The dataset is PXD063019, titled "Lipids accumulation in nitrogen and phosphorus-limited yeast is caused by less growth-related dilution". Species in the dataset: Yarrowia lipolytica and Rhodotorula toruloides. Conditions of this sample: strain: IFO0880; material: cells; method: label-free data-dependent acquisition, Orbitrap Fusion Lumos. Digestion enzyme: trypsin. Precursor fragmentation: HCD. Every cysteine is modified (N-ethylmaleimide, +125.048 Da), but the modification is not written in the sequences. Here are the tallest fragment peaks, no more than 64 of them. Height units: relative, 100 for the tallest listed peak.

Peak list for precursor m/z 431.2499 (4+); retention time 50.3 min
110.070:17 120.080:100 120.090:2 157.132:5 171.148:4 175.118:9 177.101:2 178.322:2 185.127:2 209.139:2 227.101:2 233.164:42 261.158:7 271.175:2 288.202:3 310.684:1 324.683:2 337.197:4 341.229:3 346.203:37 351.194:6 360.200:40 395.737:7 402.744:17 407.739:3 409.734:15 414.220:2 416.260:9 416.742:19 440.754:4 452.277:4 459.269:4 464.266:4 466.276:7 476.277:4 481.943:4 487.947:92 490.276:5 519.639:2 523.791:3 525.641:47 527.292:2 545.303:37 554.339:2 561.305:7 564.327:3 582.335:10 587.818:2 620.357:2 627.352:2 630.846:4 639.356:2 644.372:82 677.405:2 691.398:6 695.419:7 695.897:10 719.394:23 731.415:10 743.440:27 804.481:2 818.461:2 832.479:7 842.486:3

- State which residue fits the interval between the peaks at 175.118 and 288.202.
  The residue mass of leucine or isoleucine (L/I) is 113.084, which matches the gap of 113.084.

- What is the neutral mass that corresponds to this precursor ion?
  1720.970 Da; that is (m/z − 1.00728) times 4.

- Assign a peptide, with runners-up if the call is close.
  FLAIRPGSHVVEQLR, probability 0.99

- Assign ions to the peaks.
  175.118 y1, 288.202 y2, 416.260 y3, 545.303 y4, 644.372 y5, 743.440 y6, 440.754 y7²⁺, 561.305 y10²⁺, 639.356 y11²⁺, 695.897 y12²⁺, 464.266 y12³⁺, 731.415 y13²⁺, 487.947 y13³⁺, 525.641 y14³⁺, 261.158 b2, 842.486 b8, 490.276 b9²⁺, 271.175 y2-NH3, 527.292 y4-H2O, 630.846 y11-NH3²⁺, 233.164 a2, 157.132 internal LA-CO, 185.127 internal LA, 341.229 internal AIR, 110.070 imm(H), 120.080 imm(F)

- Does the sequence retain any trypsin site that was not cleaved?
  No site was missed.

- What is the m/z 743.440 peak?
  m/z 743.440 corresponds to y6, i.e. the last 6 residues (VVEQLR), charge 1+.

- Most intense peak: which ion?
  The signal at m/z 120.080 is annotated imm(F): the immonium ion of phenylalanine.